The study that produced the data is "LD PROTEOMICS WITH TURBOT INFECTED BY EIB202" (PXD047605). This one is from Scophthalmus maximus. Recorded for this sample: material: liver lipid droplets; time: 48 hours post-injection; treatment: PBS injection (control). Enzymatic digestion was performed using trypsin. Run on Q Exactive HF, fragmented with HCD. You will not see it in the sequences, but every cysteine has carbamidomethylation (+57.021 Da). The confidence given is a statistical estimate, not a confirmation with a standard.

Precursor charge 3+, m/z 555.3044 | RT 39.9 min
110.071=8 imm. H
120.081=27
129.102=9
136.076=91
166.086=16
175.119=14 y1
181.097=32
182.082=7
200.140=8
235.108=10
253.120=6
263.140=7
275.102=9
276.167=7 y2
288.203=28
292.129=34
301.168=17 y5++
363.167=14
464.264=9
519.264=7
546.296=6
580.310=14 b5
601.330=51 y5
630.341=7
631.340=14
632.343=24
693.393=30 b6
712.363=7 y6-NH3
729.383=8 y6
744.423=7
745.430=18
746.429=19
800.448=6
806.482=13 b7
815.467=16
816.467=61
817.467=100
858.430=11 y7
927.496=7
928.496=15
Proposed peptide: VHLTEILEQPVETR - firm, 99%
Chemical formula: C73H122N20O24; Precursor mass error: -1.6 ppm; Neutral mass: 1662.891 Da; Residues the ladder does not order: V1-E5, P10-E12
Probable second peptide in the scan: YQAILDDLR (2+), giving y2 288.203, b2 292.129, b3 363.167, y5 631.340, y6 744.423, y7 815.467